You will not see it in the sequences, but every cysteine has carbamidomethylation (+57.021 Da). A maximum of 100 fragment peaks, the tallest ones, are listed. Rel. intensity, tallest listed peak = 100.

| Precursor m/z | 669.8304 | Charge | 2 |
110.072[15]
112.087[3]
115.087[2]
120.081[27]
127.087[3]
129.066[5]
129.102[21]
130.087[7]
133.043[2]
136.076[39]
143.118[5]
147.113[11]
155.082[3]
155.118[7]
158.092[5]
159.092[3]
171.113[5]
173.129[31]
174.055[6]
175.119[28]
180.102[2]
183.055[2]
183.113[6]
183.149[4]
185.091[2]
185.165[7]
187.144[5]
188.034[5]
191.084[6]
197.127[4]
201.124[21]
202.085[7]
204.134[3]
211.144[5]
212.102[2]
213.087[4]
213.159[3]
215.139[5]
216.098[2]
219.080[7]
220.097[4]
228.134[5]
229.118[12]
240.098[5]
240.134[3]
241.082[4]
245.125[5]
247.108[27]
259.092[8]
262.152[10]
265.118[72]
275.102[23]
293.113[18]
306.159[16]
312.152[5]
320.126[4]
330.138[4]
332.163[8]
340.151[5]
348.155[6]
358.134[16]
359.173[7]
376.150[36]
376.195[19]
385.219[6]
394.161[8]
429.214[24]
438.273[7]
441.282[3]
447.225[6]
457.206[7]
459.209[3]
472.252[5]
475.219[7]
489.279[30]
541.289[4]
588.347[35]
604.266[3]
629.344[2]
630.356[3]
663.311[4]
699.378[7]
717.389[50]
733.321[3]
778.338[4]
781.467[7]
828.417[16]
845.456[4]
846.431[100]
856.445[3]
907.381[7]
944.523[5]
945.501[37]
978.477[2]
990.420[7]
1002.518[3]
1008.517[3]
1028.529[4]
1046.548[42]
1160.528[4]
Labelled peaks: y7+ = 846.431, a2+ = 265.118, y6+ = 717.389, y9+ = 1046.548, Y immonium = 136.076, y8+ = 945.501, b3-H2O+ = 376.150, y5+ = 588.347, TV-CO internal = 173.129, y4+ = 489.279, y1+ = 175.119, b2-H2O+ = 275.102, TV internal = 201.124, y3+ = 376.195, b2+ = 293.113, y7-H2O+ = 828.417, VE internal = 229.118, y2+ = 262.152, EE internal = 259.092, b3+ = 394.161, y6-H2O+ = 699.378, VL-CO internal = 185.165, b4-H2O+ = 475.219, TV-H2O internal = 183.113, y4-NH3+ = 472.252, y1-NH3+ = 158.092, LN internal = 228.134, y2-NH3+ = 245.125, y9-H2O+ = 1028.529, EE-H2O internal = 241.082, b5-H2O+ = 604.266, VL internal = 213.159, R-NH3 immonium = 112.087, TVEE internal = 459.209
Peptide: EYTVEEVLNSR
Chance of being right: 0.99
Chemical formula: C57H91N15O22
Precursor error: -0.0 ppm
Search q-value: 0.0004
Order not fixed by the main ion series: E1-Y2

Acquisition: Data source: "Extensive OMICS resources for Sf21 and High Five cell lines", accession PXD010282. Species in the dataset: Spodoptera frugiperda and Trichoplusia ni. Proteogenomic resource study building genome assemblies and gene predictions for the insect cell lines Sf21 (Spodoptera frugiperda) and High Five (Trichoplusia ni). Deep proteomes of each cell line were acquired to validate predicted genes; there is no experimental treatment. Conditions of this sample: strain: Sf21; material: cells; extract: tryptic peptides, high pH reversed-phase prefractionated; method: MaxQuant Andromeda peak list, HCD FTMS. Proteins were cut into peptides with trypsin. Fragments with a clear isotope pattern were recalculated as singly charged ions.